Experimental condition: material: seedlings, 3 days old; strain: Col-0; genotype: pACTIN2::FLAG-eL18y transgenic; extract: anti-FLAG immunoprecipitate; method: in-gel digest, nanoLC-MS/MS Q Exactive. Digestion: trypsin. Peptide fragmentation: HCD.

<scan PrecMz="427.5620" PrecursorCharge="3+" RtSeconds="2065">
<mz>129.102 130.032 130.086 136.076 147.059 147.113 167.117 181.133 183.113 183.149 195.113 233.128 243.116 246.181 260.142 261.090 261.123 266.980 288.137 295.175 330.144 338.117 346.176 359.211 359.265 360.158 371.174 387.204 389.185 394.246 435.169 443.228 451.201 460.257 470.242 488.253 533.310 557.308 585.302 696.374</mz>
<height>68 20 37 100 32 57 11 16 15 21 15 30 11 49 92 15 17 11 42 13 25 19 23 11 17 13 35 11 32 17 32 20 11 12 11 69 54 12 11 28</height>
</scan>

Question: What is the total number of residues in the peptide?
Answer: Length: 10 residues.

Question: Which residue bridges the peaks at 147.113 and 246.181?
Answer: The match is valine (V): gap 99.068, residue mass 99.068.

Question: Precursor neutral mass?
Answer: 1279.664 Da, which is the difference m/z − 1.00728 multiplied by 3.

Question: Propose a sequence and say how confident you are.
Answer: KMEVPYC(pam)IVK
How sure: 90%
Next best: -

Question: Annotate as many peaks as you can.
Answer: 136.076: immonium Y | 260.142: b2 | 488.253: b4 | 129.102: y1-18 | 147.113: y1 | 533.310: y4 | 246.181: y2 | 288.137: internal-C(pam)I | 130.086: y1-17 | 371.174: b3-18 | 435.169: internal-PYC(pam) | 389.185: b3 | 233.128: internal-PY-28 | 696.374: y5 | 338.117: internal-YC(pam) | 359.265: y3 | 261.123: internal-PY | 261.090: internal-ME | 360.158: internal-MEV | 460.257: a4 | 557.308: a5 | 387.204: internal-C(pam)IV | 585.302: b5 | 470.242: b4-18 | 243.116: b2-17 | 451.201: internal-YC(pam)I